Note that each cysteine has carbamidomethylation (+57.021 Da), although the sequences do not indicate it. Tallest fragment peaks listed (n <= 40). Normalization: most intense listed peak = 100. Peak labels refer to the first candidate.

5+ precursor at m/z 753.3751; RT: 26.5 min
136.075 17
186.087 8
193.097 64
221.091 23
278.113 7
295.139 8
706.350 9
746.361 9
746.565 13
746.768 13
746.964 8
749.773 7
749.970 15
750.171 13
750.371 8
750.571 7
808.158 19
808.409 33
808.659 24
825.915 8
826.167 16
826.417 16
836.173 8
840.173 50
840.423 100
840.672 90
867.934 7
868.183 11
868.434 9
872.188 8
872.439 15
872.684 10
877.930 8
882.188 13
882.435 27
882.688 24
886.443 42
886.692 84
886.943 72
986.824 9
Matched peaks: Y immonium = 136.08 | a2 = 193.10 | b2 = 221.09 | b3 = 278.11 | precursor-18(5+) = 749.77 | precursor-17(5+) = 749.97 | precursor-17(5+) iso1 = 750.17 | precursor-17(5+) iso2 = 750.37 | precursor-17(5+) iso3 = 750.57 | y28(3+) = 986.82
Best candidate: GYGQGAGTLSTDKGESLGIKHEEAPGHRPTTNPNASK (confidence 60%)
Neutral mass: 3761.839 Da

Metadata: The sample is from Homo sapiens. Fragmentation | HCD.